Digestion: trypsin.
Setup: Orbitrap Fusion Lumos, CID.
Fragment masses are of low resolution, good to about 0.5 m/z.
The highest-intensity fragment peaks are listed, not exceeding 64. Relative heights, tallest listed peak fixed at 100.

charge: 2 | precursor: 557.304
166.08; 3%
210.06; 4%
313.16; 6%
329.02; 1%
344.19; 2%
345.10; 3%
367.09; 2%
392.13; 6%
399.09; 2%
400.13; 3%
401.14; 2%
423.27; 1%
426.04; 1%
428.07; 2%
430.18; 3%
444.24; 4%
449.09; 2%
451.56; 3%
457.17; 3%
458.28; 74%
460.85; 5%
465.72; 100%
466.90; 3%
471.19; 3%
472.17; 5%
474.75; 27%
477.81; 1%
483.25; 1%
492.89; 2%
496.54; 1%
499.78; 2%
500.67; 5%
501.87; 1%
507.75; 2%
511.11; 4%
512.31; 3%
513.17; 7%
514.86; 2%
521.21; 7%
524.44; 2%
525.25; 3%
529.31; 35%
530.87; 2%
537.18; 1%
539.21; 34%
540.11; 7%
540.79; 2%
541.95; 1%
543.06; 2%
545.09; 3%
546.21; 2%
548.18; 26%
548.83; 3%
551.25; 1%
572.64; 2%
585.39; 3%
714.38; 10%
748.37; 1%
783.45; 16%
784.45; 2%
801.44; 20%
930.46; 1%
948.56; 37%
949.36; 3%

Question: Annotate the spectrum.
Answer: 166.08: y1 +F, 313.16: y2 +F, 400.13: y3 +S, 529.31: y4 +E, 472.17: b2 +[+229.1629]-IE, 585.39: b3 +I, 714.38: b4 +E, 801.44: b5 +S, 948.56: b6 +F, 783.45: b5-H2O, 444.24: a2, 548.18: parent-H2O++, 784.45: b5-H2O isotope, 949.36: b6 isotope

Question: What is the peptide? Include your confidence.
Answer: [+229.1629]-IEIESFF [confident]

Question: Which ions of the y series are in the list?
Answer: y1, y2, y3 and y4.